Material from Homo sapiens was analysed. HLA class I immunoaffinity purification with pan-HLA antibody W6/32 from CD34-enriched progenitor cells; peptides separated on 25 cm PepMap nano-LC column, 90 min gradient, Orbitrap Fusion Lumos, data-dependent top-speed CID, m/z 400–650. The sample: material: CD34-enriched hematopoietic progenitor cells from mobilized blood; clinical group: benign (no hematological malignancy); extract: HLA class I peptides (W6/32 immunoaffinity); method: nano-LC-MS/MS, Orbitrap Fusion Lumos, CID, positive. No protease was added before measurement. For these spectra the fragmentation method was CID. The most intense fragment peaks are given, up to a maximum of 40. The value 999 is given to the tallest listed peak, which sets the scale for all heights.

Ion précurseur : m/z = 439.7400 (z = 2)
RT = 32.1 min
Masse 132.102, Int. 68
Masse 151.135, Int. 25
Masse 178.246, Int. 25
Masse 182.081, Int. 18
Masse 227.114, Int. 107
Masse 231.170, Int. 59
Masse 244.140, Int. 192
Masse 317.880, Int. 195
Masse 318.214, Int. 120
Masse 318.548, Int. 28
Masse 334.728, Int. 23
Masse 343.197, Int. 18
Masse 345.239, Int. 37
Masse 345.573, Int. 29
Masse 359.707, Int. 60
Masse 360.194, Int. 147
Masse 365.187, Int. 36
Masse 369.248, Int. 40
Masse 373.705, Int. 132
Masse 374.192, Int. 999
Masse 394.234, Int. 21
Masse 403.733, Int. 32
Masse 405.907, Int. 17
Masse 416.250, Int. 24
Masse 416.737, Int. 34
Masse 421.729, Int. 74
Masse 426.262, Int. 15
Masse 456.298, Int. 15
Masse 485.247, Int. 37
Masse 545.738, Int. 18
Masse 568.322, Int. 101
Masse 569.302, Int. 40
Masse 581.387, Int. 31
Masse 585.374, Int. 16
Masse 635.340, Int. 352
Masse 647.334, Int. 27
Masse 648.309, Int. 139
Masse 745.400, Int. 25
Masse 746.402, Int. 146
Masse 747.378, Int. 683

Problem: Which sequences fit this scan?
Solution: {"SRPGSYVL": 0.99}

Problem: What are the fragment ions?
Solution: y1 132.10, b2-NH3 227.11, y2 231.17, b2 244.14, b7-H2O 2+ 365.19, b7 2+ 374.19, y3 394.23, b5 485.25, y6 635.34, b6 648.31, b7 747.38